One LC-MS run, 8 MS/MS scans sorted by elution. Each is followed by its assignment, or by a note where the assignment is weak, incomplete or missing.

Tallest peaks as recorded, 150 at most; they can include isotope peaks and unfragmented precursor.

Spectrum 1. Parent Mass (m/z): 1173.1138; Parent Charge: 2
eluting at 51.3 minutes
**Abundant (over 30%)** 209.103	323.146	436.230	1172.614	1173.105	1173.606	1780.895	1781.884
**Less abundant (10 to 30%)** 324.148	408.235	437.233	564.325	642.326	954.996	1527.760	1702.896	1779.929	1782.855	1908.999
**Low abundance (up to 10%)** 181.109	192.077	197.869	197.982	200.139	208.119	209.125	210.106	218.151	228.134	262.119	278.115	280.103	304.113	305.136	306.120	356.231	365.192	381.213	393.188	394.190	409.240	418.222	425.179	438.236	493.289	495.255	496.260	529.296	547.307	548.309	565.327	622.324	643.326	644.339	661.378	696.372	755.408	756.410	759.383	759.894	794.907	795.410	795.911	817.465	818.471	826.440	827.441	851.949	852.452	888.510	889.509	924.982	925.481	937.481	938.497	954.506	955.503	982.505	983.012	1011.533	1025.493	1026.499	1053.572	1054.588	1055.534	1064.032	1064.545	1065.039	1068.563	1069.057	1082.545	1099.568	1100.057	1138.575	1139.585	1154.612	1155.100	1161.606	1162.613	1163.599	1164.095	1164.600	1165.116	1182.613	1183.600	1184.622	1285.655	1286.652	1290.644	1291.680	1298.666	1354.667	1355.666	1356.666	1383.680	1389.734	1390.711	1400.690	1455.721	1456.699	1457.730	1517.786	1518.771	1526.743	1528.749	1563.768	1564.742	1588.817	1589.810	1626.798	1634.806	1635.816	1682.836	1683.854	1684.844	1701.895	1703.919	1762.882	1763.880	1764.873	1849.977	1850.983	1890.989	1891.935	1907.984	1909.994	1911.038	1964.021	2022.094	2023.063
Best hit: AHNIKPGVATGDEVQAIFNYAK selected as M+2 (confidence 0.99)
Modifications: none
Bond coverage: 17 of 21
Explained peaks:
y2: 218.15
y3: 381.21
y4: 495.26
y5: 642.33
y6: 755.41
y7: 826.44
y8: 954.51
y9: 1053.57
y10: 1182.61
y12: 1354.67
y13: 1455.72
y14: 1526.74
y16: 1682.84
y18: 1907.98
b2: 209.10
b3: 323.15
b4: 436.23
b5: 564.33
b6: 661.38
b8: 817.47
b9: 888.51
b12: 1161.61
b13: 1290.64
b15: 1517.79
b15 2+: 759.38
b16: 1588.82
b16 2+: 794.91
b17: 1701.90
b18 2+: 924.98
y2-H2O: 200.14
y8-NH3: 937.48
y17-NH3: 1762.88
b3-H2O: 305.14
b3-NH3: 306.12
b4-H2O: 418.22
b5-NH3: 547.31
a2: 181.11
a4: 408.24
p-NH3 2+: 1163.60
NI internal: 228.13
FN internal: 262.12
NY internal: 278.12
NIK internal: 356.23
HNI internal: 365.19
FNY internal: 425.18
HNIK internal: 493.29
b2 M+1: 210.11
b3 M+1: 324.15
a4 M+1: 409.24
b4 M+1: 437.23
b4 M+2: 438.24
y4 M+1: 496.26
b5-NH3 M+1: 548.31
b5 M+1: 565.33
y5 M+1: 643.33
y6 M+1: 756.41
b16 2+ M+1: 795.41
b16 2+ M+2: 795.91
b8 M+1: 818.47
y7 M+1: 827.44
b9 M+1: 889.51
b18 2+ M+1: 925.48
y8 M+1: 955.50
b12 M+1: 1162.61
p-NH3 2+ M+1: 1164.10
p-NH3 2+ M+2: 1164.60
y12 M+1: 1355.67
y12 M+2: 1356.67
b16 M+1: 1589.81
b17 M+1: 1702.90
y17-NH3 M+1: 1763.88
y17-NH3 M+2: 1764.87
y18 M+1: 1909.00
y18 M+2: 1909.99

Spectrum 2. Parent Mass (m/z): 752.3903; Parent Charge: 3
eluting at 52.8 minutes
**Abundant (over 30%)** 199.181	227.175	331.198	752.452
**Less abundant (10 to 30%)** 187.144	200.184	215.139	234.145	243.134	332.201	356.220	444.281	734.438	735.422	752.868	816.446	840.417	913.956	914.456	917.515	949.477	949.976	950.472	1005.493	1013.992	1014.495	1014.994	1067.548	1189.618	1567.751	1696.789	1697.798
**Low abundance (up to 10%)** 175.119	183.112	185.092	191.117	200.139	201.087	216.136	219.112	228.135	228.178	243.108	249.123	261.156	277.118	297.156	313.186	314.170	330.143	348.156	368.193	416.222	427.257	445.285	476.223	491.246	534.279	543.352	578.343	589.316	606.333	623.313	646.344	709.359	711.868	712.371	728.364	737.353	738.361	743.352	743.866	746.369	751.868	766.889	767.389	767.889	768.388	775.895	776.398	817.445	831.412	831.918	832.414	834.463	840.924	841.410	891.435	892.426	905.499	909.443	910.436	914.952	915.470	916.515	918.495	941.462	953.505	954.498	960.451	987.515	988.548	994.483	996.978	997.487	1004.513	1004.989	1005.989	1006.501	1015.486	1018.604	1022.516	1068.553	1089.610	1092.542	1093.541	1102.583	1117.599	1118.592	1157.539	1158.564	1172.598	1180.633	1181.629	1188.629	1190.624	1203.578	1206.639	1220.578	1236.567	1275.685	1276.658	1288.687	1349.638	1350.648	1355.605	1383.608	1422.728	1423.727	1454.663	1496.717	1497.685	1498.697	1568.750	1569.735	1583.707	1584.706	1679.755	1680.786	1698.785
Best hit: LLEAFEQNQINHGSEVLPSK selected as M+2 (confidence 0.99)
Modifications: none
Bond coverage: 14 of 19
Explained peaks:
y2: 234.15
y3: 331.20
y4: 444.28
y5: 543.35
y8: 816.45
y9: 953.51
y10: 1067.55
y10 2+: 534.28
y11: 1180.63
y13: 1422.73
y13 2+: 711.87
y14 2+: 775.90
y15 2+: 840.42
y16 2+: 913.96
y17 2+: 949.48
y18 2+: 1013.99
b2: 227.18
b3: 356.22
b4: 427.26
b7: 831.41
y2-H2O: 216.14
y3-H2O: 313.19
y3-NH3: 314.17
y12-NH3 2+: 646.34
y14-H2O 2+: 766.89
y14-NH3 2+: 767.39
y18-H2O 2+: 1004.99
y18-NH3 2+: 1005.49
a2: 199.18
PS internal: 185.09
AF-CO internal: 191.12
IN-CO internal: 200.14
EA internal: 201.09
LE-CO internal: 215.14
AF internal: 219.11
IN internal: 228.14
QN internal: 243.11
LE internal: 243.13
FE-CO internal: 249.12
FE internal: 277.12
EAF-H2O internal: 330.14
EAF internal: 348.16
a2 M+1: 200.18
b2 M+1: 228.18
y3 M+1: 332.20
y4 M+1: 445.29
y13 2+ M+1: 712.37
y14-NH3 2+ M+1: 767.89
y14-NH3 2+ M+2: 768.39
y14 2+ M+1: 776.40
y8 M+1: 817.45
b7 M+1: 832.41
y15 2+ M+1: 840.92
y16 2+ M+1: 914.46
y16 2+ M+2: 914.95
y17 2+ M+1: 949.98
y17 2+ M+2: 950.47
y18-NH3 2+ M+1: 1005.99
y18 2+ M+1: 1014.50
y18 2+ M+2: 1014.99
y10 M+1: 1068.55
y11 M+1: 1181.63
y13 M+1: 1423.73

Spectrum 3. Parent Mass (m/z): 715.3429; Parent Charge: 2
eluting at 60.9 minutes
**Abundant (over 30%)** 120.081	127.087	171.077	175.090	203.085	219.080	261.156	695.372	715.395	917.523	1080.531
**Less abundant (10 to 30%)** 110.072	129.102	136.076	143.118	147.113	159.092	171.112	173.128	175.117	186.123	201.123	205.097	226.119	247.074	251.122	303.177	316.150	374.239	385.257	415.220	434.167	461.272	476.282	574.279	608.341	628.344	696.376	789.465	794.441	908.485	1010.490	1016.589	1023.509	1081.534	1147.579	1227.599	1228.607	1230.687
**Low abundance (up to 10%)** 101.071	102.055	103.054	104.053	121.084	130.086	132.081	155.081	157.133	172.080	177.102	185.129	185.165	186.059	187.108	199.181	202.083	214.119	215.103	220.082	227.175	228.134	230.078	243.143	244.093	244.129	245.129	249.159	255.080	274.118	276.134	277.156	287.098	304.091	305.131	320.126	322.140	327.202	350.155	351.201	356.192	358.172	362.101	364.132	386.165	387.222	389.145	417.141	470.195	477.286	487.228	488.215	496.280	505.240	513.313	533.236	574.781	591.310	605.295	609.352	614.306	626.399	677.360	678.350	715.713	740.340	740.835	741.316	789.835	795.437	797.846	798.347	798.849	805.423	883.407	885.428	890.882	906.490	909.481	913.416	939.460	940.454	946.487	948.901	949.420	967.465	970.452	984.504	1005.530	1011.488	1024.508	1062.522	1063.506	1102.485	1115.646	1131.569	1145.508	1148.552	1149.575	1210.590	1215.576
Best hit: AMFGN(deam)NVSFSINK (confidence 0.95)
Modifications: deamidation on N5
Precursor mass error: +0.3 ppm
Bond coverage: 11 of 12
Explained peaks:
y1: 147.11
y2: 261.16
y3: 374.24
y4: 461.27
y5: 608.34
y6: 695.37
y7: 794.44
y8: 908.49
y9: 1023.51
y10: 1080.53
y11: 1227.60
y11 2+: 614.31
b2: 203.09
b3: 350.16
y1-H2O: 129.10
y1-NH3: 130.09
y2-H2O: 243.14
y2-NH3: 244.13
y5-NH3: 591.31
y6-H2O: 677.36
y6-NH3: 678.35
y10-H2O: 1062.52
y10-NH3: 1063.51
y11-H2O 2+: 605.30
a2: 175.09
SI-CO internal: 173.13
FG-CO internal: 177.10
NV-CO internal: 186.12
VS internal: 187.11
SI internal: 201.12
N(deam)N-CO internal: 202.08
FG internal: 205.10
NV internal: 214.12
IN internal: 228.13
N(deam)N internal: 230.08
GN(deam)N internal: 287.10
FGN(deam) internal: 320.13
SFS internal: 322.14
GN(deam)NV internal: 386.17
FGN(deam)N internal: 434.17
Imm-M: 104.05
Imm-F: 120.08
Imm-F M+1: 121.08
y6 M+1: 696.38
y8 M+1: 909.48
y9 M+1: 1024.51
y10 M+1: 1081.53
y11 M+1: 1228.61

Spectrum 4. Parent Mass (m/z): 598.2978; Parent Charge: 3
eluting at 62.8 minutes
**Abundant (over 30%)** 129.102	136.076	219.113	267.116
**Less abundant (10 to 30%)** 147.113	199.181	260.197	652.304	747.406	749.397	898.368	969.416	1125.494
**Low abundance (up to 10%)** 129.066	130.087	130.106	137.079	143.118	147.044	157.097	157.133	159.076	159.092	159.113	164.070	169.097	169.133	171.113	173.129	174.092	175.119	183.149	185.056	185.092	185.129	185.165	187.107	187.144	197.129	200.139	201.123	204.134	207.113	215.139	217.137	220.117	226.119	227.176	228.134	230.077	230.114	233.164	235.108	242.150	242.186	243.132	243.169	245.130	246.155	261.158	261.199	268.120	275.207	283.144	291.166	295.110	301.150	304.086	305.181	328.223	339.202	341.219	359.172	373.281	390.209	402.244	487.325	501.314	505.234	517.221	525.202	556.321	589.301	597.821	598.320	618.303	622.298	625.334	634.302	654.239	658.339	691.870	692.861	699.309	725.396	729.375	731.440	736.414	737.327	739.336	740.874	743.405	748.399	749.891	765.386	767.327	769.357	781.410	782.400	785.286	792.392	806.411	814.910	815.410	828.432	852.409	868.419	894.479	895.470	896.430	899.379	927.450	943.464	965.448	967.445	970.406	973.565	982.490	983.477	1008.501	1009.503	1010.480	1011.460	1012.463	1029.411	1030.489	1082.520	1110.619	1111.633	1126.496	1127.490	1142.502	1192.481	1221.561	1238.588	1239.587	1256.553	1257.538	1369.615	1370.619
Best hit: YMDNGTHEIMLKLNL selected as M+1 (confidence 0.75); other (confidence 0.25)
Explained peaks:
y4: 487.33
y6: 731.44
y8: 973.57
y9: 1110.62
y12 2+: 691.87
y13 2+: 749.40
y14 2+: 814.91
b2: 295.11
b10: 1192.48
y2-H2O: 228.13
y3-H2O: 341.22
y13-NH3 2+: 740.87
a2: 267.12
Imm-Y: 136.08
Imm-Y M+1: 137.08
a2 M+1: 268.12
y14 2+ M+1: 815.41

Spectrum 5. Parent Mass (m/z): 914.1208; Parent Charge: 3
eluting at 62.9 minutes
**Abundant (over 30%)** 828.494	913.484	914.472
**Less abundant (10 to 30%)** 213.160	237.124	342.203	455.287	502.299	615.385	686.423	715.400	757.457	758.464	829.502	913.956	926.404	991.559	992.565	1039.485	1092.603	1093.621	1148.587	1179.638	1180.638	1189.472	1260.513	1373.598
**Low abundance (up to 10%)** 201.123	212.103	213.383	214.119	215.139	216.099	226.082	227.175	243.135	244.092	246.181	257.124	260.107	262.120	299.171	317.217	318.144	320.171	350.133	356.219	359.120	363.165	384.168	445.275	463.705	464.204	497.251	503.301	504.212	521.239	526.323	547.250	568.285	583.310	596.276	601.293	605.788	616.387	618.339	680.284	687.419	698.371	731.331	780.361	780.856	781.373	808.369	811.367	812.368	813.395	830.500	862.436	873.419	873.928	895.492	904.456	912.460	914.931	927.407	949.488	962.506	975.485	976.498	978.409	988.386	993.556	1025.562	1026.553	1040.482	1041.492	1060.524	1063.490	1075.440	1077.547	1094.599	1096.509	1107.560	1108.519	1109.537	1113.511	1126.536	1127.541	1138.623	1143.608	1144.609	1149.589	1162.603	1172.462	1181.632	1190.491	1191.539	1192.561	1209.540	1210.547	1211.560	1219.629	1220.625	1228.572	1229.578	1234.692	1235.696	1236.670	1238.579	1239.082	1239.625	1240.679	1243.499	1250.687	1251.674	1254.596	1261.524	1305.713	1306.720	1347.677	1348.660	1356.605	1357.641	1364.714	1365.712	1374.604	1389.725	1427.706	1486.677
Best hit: VM(ox)HIANEDLSTFNASTYAAALGQAVK selected as M+2 (confidence 0.99)
Modifications: oxidation on M2
Bond coverage: 19 of 25
Explained peaks:
y2: 246.18
y3: 317.22
y4: 445.28
y5: 502.30
y6: 615.39
y7: 686.42
y8: 757.46
y9: 828.49
y10: 991.56
y11: 1092.60
y12: 1179.64
y13: 1250.69
y14: 1364.71
b3: 384.17
b4: 497.25
b5: 568.29
b7: 811.37
b8: 926.40
b8 2+: 463.71
b9: 1039.49
b14 2+: 780.36
y5-NH3 2+: 243.14
y12-NH3: 1162.60
y14-NH3: 1347.68
b3-CH4SO: 320.17
b6-CH4SO: 618.34
b9-CH4SO: 975.49
b10-H2O: 1108.52
b11-H2O: 1209.54
b12-H2O: 1356.61
b24-NH3 2+: 1238.58
LS internal: 201.12
AAA internal: 214.12
NE-CO internal: 216.10
NE-H2O internal: 226.08
NE internal: 244.09
GQA internal: 257.12
FN internal: 262.12
IAN internal: 299.17
NED internal: 359.12
TFN internal: 363.17
b8 2+ M+1: 464.20
y5 M+1: 503.30
y6 M+1: 616.39
y8 M+1: 758.46
b14 2+ M+1: 780.86
b7 M+1: 812.37
y9 M+1: 829.50
y9 M+2: 830.50
b8 M+1: 927.41
y10 M+1: 992.57
b9 M+1: 1040.48
b9 M+2: 1041.49
y12 M+1: 1180.64
y12 M+2: 1181.63
b11-H2O M+1: 1210.55
b11-H2O M+2: 1211.56
b24-NH3 2+ M+1: 1239.08
y14 M+1: 1365.71

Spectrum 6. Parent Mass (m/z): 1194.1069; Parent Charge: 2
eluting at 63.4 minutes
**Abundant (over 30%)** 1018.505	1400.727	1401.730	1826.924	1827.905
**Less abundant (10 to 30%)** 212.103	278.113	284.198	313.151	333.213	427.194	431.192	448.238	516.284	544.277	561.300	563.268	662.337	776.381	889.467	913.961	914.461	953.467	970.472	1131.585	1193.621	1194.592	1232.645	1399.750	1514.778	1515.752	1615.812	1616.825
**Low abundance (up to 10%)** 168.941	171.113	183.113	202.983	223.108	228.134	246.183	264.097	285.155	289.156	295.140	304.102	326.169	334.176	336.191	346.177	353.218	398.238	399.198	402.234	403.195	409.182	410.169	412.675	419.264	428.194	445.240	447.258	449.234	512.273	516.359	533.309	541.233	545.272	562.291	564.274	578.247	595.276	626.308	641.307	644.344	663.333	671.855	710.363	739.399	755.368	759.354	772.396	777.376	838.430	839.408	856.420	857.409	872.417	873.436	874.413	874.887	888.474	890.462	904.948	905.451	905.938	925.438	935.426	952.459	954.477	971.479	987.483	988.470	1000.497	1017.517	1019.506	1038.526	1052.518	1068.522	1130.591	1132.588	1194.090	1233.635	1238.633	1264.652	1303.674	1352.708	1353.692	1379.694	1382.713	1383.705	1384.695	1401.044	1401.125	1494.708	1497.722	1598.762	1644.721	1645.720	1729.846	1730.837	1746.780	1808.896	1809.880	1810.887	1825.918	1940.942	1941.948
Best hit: LGIYNPNTNPATIELNVDN(deam)SVK (confidence 0.99)
Modifications: deamidation on N19
Precursor mass error: -1.0 ppm
Bond coverage: 19 of 21
Explained peaks:
y2: 246.18
y3: 333.21
y4: 448.24
y5: 563.27
y6: 662.34
y7: 776.38
y8: 889.47
y9: 1018.51
y10: 1131.59
y11: 1232.65
y12: 1303.67
y13: 1400.73
y14: 1514.78
y15: 1615.81
y16: 1729.85
y17: 1826.92
y17 2+: 913.96
y18: 1940.94
y19 2+: 1052.52
b2: 171.11
b3: 284.20
b4: 447.26
b5: 561.30
b7: 772.40
b8: 873.44
b9: 987.48
y7-NH3: 759.35
y9-H2O: 1000.50
y13-H2O: 1382.71
y14-NH3: 1497.72
y15-NH3: 1598.76
y17-H2O: 1808.90
y17-H2O 2+: 904.95
y17-NH3 2+: 905.45
b5-NH3: 544.28
b7-NH3: 755.37
b8-NH3: 856.42
b9-NH3: 970.47
b12-H2O: 1238.63
b13-NH3: 1352.71
a4: 419.26
a5: 533.31
NP internal: 212.10
LN internal: 228.13
YN internal: 278.11
PNT-H2O internal: 295.14
PNT internal: 313.15
GIY internal: 334.18
NPNT internal: 427.19
PATIE internal: 512.27
NPNT internal M+1: 428.19
y5 M+1: 564.27
y17 2+ M+1: 914.46
b9-NH3 M+1: 971.48
y9 M+1: 1019.51
y10 M+1: 1132.59
y13-H2O M+1: 1383.71
y13 M+1: 1401.73
y15 M+1: 1616.83
y16 M+1: 1730.84
y18 M+1: 1941.95

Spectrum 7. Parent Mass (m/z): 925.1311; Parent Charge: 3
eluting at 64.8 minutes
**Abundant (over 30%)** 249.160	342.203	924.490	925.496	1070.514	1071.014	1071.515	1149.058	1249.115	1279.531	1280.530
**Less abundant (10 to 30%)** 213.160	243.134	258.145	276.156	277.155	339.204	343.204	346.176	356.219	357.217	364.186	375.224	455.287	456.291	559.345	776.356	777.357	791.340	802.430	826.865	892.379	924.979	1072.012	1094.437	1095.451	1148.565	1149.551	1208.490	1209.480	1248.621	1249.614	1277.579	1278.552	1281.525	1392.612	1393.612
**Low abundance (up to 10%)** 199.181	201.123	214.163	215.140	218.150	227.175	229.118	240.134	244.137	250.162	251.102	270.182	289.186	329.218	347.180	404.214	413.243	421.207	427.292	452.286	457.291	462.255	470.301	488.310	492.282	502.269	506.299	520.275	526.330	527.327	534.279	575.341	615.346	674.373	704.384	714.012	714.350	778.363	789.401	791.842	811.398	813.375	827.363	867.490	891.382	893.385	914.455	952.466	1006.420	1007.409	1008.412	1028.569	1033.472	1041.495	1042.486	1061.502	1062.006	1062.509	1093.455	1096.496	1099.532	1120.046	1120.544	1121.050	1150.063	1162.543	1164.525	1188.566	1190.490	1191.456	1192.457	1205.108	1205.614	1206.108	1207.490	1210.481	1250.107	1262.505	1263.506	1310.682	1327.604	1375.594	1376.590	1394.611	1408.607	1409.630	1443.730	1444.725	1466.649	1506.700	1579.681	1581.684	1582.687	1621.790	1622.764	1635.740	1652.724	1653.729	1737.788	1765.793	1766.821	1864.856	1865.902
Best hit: IYSLGVPTDQTNRDIFYDDAIVEK selected as M+1 (confidence 0.99)
Modifications: none
Bond coverage: 13 of 23
Explained peaks:
y2: 276.16
y3: 375.22
y4: 488.31
y5: 559.35
y6: 674.37
y7: 789.40
y8: 952.47
y9: 1099.53
y18 2+: 1070.51
y19 2+: 1120.05
y20 2+: 1148.57
y21 2+: 1205.11
y22 2+: 1248.62
b2: 277.16
b3: 364.19
y2-H2O: 258.15
y3-H2O: 357.22
y4-H2O: 470.30
y18-H2O 2+: 1061.50
y18-NH3 2+: 1062.01
b3-H2O: 346.18
b6-H2O: 615.35
b18-NH3 2+: 1041.50
a2: 249.16
LGV internal: 270.18
IVE internal: 342.20
AIVE internal: 413.24
YSLG internal: 421.21
a2 M+1: 250.16
IVE internal M+1: 343.20
b3-H2O M+1: 347.18
y18-NH3 2+ M+1: 1062.51
y18 2+ M+1: 1071.01
y18 2+ M+2: 1071.52
y18 2+ M+3: 1072.01
y19 2+ M+1: 1120.54
y19 2+ M+2: 1121.05
y20 2+ M+1: 1149.06
y20 2+ M+2: 1149.55
y21 2+ M+1: 1205.61
y21 2+ M+2: 1206.11
y22 2+ M+1: 1249.12
y22 2+ M+2: 1249.61
y22 2+ M+3: 1250.11

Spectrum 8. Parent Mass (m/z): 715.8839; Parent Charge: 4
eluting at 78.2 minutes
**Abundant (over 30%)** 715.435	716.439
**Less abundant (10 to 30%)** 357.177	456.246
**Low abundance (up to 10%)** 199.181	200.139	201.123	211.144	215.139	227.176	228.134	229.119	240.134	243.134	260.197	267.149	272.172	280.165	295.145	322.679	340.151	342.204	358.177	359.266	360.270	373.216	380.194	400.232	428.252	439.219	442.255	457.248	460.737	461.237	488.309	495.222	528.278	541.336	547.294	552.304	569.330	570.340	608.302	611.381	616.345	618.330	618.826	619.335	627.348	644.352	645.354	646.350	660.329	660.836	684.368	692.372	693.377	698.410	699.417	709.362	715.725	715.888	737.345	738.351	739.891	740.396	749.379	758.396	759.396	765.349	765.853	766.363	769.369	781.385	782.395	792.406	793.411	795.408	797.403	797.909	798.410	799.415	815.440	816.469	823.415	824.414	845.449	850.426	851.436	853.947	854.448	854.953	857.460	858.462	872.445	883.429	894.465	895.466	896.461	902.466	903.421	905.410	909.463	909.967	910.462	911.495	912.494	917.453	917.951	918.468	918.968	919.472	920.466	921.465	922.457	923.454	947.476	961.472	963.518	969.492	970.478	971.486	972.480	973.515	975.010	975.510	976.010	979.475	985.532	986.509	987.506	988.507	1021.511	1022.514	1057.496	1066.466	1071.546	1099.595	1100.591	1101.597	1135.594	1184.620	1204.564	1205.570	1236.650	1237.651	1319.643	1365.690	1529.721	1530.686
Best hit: NADKVVGNIIELDLEHIEVNPFQPR selected as M+1 (confidence 0.99)
Modifications: none
Bond coverage: 19 of 24
Explained peaks:
y2: 272.17
y3: 400.23
y4: 547.29
y5: 644.35
y5 2+: 322.68
y6: 758.40
y7: 857.46
y8: 986.51
y9: 1099.60
y10: 1236.65
y11: 1365.69
y12 2+: 739.89
y13 2+: 797.40
y14 2+: 853.95
y15 2+: 918.47
y16 2+: 975.01
b5: 528.28
b6: 627.35
b7: 684.37
b8: 798.41
b9: 911.50
y15-H2O 2+: 909.46
b8-NH3: 781.39
b9-NH3: 894.47
b16-NH3 2+: 872.45
LDL internal: 342.20
LEH internal: 380.19
IEVN internal: 456.25
DLEH internal: 495.22
IEVN internal M+1: 457.25
y5 M+1: 645.35
y12 2+ M+1: 740.40
y6 M+1: 759.40
b8-NH3 M+1: 782.40
y13 2+ M+1: 797.91
b8 M+1: 799.42
y14 2+ M+1: 854.45
y14 2+ M+2: 854.95
y7 M+1: 858.46
b9-NH3 M+1: 895.47
b9-NH3 M+2: 896.46
y15-H2O 2+ M+1: 909.97
y15-H2O 2+ M+2: 910.46
b9 M+1: 912.49
y15 2+ M+1: 918.97
y15 2+ M+2: 919.47
y16 2+ M+1: 975.51
y16 2+ M+2: 976.01
y8 M+1: 987.51
y8 M+2: 988.51
y9 M+1: 1100.59
y9 M+2: 1101.60
y10 M+1: 1237.65

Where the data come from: The sample is from Maribacter sp. MAR_2009_72. Sample details: strain: MAR_2009_72 (DSM 29384); material: cells; medium: HaHa_100V with 0.3 g/L casamino acids; treatment: galactose; dose: 2 g/L; time: harvest at OD600 0.25. Protease for the digest: trypsin. Precursors were fragmented using HCD; instrument: Q Exactive HF.